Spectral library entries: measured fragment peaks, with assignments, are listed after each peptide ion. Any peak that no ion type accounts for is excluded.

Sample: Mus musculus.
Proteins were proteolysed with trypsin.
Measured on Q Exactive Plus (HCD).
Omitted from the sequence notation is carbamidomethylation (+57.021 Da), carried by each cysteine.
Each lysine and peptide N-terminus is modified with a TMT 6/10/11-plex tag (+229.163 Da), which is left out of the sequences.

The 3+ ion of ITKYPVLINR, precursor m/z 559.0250
112.09=8 = imm(R-NH3),
136.08=8 = imm(Y),
158.09=8 = y1-NH3,
169.13=7 = int PV-CO,
175.12=69 = y1,
197.13=8 = int PV,
230.17=100 = intact tag,
272.13=18 = y2-NH3,
289.16=7 = y2,
310.21=8 = int PVL,
315.26=13 = a1,
343.25=18 = b1,
385.22=3 = y3-NH3,
401.28=27 = b3++,
402.25=2 = y3,
444.30=4 = b2,
482.81=62 = b4++,
515.33=8 = y4,
531.34=10 = b5++,
553.35=47 = precursor-NH3+++,
580.87=57 = b6++,
616.39=4 = y8++,
622.38=3 = int TKY,
637.42=39 = b7++,
666.91=12 = y9++,
711.45=26 = y6,
874.51=8 = y7
Estimated confidence: 0.99

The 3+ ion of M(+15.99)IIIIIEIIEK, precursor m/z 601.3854
102.06=8 = imm(E),
199.18=20 = int II-CO,
215.14=22 = int IE-CO,
227.17=12 = int II,
230.17=39 = intact tag,
243.13=25 = int IE,
309.70=4 = y3++,
356.22=6 = int IIE,
376.27=83 = y1,
377.20=12 = b1,
426.29=10 = b2-CH4SO,
462.29=3 = a2,
487.31=12 = y6++,
490.29=22 = b2,
505.32=100 = y2,
539.37=19 = b3-CH4SO,
575.38=2 = a3,
603.37=43 = b3,
618.40=65 = y3,
652.46=27 = b4-CH4SO,
688.46=2 = a4,
716.45=84 = b4,
731.48=19 = y4,
765.54=20 = b5-CH4SO,
801.54=1 = a5,
829.54=48 = b5,
842.51=3 = y5-H2O,
860.52=11 = y5,
878.62=7 = b6-CH4SO,
942.62=8 = b6,
973.61=2 = y6,
1007.66=8 = b7-CH4SO,
1071.66=11 = b7
Estimated confidence: 0.99

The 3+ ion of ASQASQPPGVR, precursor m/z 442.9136
101.07=23 = imm(Q),
112.09=12 = imm(R-NH3),
155.08=15 = int PG,
158.09=30 = y1-NH3,
175.12=91 = y1,
214.63=8 = y4++,
216.10=9 = int SQ,
230.17=91 = intact tag,
254.15=9 = int PGV,
263.16=23 = y5++,
273.21=10 = a1,
274.19=33 = y2,
301.21=33 = b1,
370.23=9 = b2-H2O,
388.24=29 = b2,
411.23=17 = y4-NH3,
428.26=54 = y4,
488.30=19 = a3,
498.29=10 = b3-H2O,
508.28=12 = y5-NH3,
516.30=84 = b3,
525.31=100 = y5,
559.34=11 = a4,
587.33=46 = b4,
636.34=13 = y6-NH3,
656.35=21 = b5-H2O,
674.36=11 = b5
Estimated confidence: 0.99

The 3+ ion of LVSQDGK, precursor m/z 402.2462
101.07=13 = imm(Q),
187.11=1 = int VS,
198.09=4 = int SQ-H2O,
216.10=7 = int SQ,
217.15=1 = y2++,
230.17=72 = intact tag,
244.09=2 = int QD,
315.26=31 = a1,
329.69=1 = y4-H2O++,
343.25=100 = b1,
376.27=24 = y1,
414.33=14 = a2,
433.30=74 = y2,
442.32=61 = b2,
501.36=3 = a3,
511.34=28 = b3-H2O,
529.35=16 = b3,
530.31=6 = y3-H2O,
548.32=35 = y3,
659.35=10 = y4-NH3
Estimated confidence: 0.98

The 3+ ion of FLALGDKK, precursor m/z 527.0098
120.08=13 = imm(F),
230.17=100 = intact tag,
349.24=10 = a1,
367.27=31 = y2++,
376.27=20 = y1,
377.24=23 = b1,
453.29=6 = y4++,
490.32=13 = b2,
509.83=6 = y5++,
545.35=13 = y6++,
561.36=13 = b3,
601.90=10 = y7++,
674.44=4 = b4,
846.49=9 = b6,
905.58=5 = y4
Estimated confidence: 0.99